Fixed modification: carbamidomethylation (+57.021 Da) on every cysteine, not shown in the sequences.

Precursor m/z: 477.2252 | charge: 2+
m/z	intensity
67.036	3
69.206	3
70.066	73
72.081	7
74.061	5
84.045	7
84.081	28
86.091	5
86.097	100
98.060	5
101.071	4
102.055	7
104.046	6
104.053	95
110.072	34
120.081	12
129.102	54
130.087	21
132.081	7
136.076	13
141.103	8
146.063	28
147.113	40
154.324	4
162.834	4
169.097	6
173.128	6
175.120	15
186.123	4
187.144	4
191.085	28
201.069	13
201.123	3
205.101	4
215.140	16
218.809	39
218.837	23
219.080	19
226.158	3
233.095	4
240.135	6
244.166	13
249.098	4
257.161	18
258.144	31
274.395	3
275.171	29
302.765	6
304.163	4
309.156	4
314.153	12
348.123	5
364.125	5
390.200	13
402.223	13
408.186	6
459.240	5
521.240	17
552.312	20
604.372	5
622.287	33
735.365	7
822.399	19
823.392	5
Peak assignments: {"147.113": "y1 +K", "275.171": "y2 +Q", "390.200": "y3 +D", "521.240": "y4 +M", "622.287": "y5 +T", "735.365": "y6 +L", "822.399": "y7 +S", "219.080": "b2 +MS", "129.102": "y1-H2O", "130.087": "y1-NH3", "257.161": "y2-H2O", "258.144": "y2-NH3", "201.069": "b2-H2O", "314.153": "b3-H2O", "191.085": "a2", "173.128": "int(SL-CO)", "187.144": "int(LT-CO)", "201.123": "int(SL)", "205.101": "int(TM-CO)", "215.140": "int(LT)", "233.095": "int(TM)", "348.123": "int(TMD)", "74.061": "imm. T", "84.045": "imm. Q-NH3", "84.081": "imm. K-NH3", "86.097": "imm. L/I", "101.071": "imm. Q", "104.053": "imm. M"}
Sequences that fit: {"MSLTMDQK": 0.99}
PTMs: none | Molecular formula: C38H68N10O14S2 | Precursor mass error: +0.1 ppm | Matched intensity: 61% | Cleavages seen: 7 of 7

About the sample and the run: Sample from Drosophila melanogaster. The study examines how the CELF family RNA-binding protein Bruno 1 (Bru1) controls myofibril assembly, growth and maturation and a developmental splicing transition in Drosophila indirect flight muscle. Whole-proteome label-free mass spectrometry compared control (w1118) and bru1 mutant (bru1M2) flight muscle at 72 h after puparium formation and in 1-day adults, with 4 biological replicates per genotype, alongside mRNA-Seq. The protease used was trypsin. Measured on Q Exactive HF (HCD).